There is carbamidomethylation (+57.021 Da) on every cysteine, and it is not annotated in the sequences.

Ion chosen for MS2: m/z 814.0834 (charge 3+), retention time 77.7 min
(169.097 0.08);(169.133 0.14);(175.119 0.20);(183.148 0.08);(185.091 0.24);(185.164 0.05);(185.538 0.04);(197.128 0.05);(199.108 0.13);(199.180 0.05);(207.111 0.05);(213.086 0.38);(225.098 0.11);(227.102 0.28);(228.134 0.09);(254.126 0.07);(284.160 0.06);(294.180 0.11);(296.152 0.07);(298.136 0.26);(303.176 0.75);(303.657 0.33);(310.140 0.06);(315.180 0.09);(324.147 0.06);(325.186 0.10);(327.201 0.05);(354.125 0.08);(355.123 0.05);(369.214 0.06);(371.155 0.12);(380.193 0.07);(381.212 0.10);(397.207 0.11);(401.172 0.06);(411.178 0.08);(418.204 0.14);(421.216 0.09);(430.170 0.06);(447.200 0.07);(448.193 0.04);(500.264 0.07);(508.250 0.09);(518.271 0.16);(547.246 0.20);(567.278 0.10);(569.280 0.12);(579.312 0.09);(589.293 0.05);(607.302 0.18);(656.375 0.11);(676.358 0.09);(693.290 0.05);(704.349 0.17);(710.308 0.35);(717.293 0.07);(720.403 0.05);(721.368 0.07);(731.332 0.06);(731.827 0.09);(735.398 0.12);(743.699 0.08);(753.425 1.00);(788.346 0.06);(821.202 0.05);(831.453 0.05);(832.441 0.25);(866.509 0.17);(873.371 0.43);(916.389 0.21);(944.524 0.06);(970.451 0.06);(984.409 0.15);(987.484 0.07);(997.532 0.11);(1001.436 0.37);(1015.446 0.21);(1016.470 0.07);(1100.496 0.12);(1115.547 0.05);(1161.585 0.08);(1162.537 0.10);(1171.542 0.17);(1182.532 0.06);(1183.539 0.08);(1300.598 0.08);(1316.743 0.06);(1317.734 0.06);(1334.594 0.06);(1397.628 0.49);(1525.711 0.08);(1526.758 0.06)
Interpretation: RAACQ[Deamidated]EAQVFGNQLIPPNAQVK
Conf.: 0.80
Precursor neutral mass: 2439.228 Da
Explained peaks: y6 (656.375), b6 (717.293), b13²⁺ (731.332), b13²⁺ isotope (731.827), y7 (753.425), b7 (788.346), y8 (866.509), b8 (916.389), b9 (1015.446), b10 (1162.537)

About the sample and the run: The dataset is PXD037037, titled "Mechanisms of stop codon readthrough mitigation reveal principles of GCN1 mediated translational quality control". Species in the dataset: Caenorhabditis elegans and Homo sapiens. The enzyme used for digestion was trypsin. Instrument: Q Exactive HF, HCD.